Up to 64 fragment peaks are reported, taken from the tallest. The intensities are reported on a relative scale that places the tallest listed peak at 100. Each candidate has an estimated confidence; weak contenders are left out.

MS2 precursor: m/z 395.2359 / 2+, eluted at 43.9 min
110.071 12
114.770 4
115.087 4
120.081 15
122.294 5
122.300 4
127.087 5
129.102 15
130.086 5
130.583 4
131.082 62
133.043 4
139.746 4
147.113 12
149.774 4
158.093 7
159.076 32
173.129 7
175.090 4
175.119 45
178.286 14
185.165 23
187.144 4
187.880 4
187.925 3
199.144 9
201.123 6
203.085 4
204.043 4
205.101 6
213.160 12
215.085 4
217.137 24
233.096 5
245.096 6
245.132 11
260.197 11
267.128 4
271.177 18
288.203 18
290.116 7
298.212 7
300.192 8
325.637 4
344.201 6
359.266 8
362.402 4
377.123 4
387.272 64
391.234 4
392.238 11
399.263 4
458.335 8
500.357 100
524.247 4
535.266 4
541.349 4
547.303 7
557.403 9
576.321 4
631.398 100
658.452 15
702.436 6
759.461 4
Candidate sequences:
1) SAMLVLR (0.99)
Modified residues: none
Chemical formula: C34H64N10O9S
Protein: Nucleoporin NUP188 (NUP188, Q5SRE5)
Protein positions: 998-1004
Observed mass: 788.457 Da
Termini: one end was not made by the enzyme
Order not fixed by the main ion series: none
Assigned peaks:
500.357 y4
631.398 y5
387.272 y3
131.082 a2
175.119 y1
159.076 b2
217.137 int ML-CO
185.165 int LV-CO
288.203 y2
271.177 y2-NH3
213.160 int LV
245.132 int ML
158.093 y1-NH3
290.116 b3
344.201 int MLV
702.436 y6
203.085 int AM
175.090 int AM-CO

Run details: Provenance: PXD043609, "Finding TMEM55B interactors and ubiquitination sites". The sample comes from Homo sapiens. Experimental condition: strain: U2OS; material: cells; genotype: overexpression of TMEM55B-GFP; extract: GFP immunoprecipitation, gel bands. Proteins were subjected to digestion with trypsin. Precursors were fragmented using HCD; instrument: Orbitrap Fusion Lumos.